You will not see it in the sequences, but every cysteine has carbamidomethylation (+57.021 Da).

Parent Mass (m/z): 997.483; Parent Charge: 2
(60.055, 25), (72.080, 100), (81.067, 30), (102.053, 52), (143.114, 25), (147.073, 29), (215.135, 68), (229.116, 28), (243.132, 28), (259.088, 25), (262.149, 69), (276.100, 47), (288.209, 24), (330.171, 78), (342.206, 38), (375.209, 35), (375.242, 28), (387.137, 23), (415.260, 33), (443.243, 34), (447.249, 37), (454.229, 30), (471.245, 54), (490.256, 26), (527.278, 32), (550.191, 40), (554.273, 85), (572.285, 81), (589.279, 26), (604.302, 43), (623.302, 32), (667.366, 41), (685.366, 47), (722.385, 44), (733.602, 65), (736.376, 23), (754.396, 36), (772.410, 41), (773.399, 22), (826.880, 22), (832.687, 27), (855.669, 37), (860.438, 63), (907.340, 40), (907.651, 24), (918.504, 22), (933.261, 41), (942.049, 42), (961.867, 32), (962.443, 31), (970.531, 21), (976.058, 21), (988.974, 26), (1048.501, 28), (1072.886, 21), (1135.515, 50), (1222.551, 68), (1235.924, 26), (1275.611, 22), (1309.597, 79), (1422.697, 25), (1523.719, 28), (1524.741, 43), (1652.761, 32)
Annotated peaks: y2 +SR = 262.149, y3 +I = 375.242, y4 +D = 490.256, y5 +N = 604.302, y9 = 1048.501, y10 +S = 1135.515, y11 +S = 1222.551, y12 +S = 1309.597, y13 +L = 1422.697, y14 +T = 1523.719, y15 +E = 1652.761, y15(2+) = 826.880, b2 +EI = 243.132, b3 +V = 342.206, b4 +E = 471.245, b5 +T = 572.285, b6 +L = 685.366, b7 +S = 772.410, b5-H2O = 554.273, b6-H2O = 667.366, b7-H2O = 754.396, a2 = 215.135, precursor-NH3(2+) = 988.974, internal-VE = 229.116, V immonium = 72.080
Sequences that fit:
- EIVETLSSSTDDLNDISR - 99%
Monoisotopic mass: 1992.9488 Da | Share of listed intensity explained: 47% | Cleavages seen: 12 of 17 | Source protein: Protein FATTY ACID EXPORT 3 (L484_012021, W9QS60) | Residues the ladder does not order: E1-I2, T10-L13, S17-R18

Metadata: Sample from Morus alba. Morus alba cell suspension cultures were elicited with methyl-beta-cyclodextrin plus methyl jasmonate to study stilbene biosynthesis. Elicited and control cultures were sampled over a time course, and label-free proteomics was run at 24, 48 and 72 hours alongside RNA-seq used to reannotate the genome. The sample: material: suspension culture cells; extract: total protein, phenol extraction, tryptic digest. Peptides were produced with trypsin as the protease. Mass spectrometer 6550 iFunnel Q-TOF LC/MS, fragmentation CID.